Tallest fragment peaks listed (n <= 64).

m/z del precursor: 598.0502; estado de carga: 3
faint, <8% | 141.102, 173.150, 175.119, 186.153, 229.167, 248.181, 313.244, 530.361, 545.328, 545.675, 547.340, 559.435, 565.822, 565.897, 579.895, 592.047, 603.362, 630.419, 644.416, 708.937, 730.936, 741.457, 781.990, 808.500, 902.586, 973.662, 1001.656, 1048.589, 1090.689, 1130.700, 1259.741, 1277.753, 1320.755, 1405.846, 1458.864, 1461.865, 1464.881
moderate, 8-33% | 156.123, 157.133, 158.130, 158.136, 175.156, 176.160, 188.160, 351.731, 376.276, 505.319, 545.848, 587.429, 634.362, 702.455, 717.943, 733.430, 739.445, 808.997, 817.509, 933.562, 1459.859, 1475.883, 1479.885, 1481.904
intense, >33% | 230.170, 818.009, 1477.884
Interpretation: (+229.16)-K(+229.16)DK(+229.16)VEEK(+229.16)
How sure: confident, 99%
Lower-ranked matches: n/a
Modified residues: a TMT 6/10/11-plex tag on the N-terminus, a TMT 6/10/11-plex tag on K1, a TMT 6/10/11-plex tag on K3 and a TMT 6/10/11-plex tag on K7
Calculated mass: 1791.1277 Da
Bonds covered: 6 of 6
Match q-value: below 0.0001
Protein: Parathymosin (Ptms, Q9D0J8)
Protein positions: 21-27
Observed mass: 1791.129 Da
Peak annotations: {"y1 +K(+229.16)": 376.276, "y2 +E": 505.319, "y3 +E": 634.362, "y4 +V": 733.430, "y5 +K(+229.16)": 1090.689, "y5²⁺": 545.848, "y6²⁺ +D": 603.362, "b1 +(+229.16)-K(+229.16)": 587.429, "b2 +D": 702.455, "b2²⁺": 351.731, "b3²⁺ +K(+229.16)": 530.361, "b4²⁺ +V": 579.895, "b5²⁺ +E": 644.416, "b6²⁺ +E": 708.937, "a1": 559.435, "precursor-H2O³⁺": 592.047, "whole tag": 230.170}

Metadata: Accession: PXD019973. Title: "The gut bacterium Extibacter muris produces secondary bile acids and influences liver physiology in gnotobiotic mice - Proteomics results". The sample was sourced from Mus musculus. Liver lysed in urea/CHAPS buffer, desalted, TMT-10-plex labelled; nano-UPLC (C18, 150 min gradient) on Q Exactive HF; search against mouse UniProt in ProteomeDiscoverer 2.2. Conditions of this sample: material: liver. The peptides result from digestion with trypsin. The instrument in this experiment was Q Exactive HF.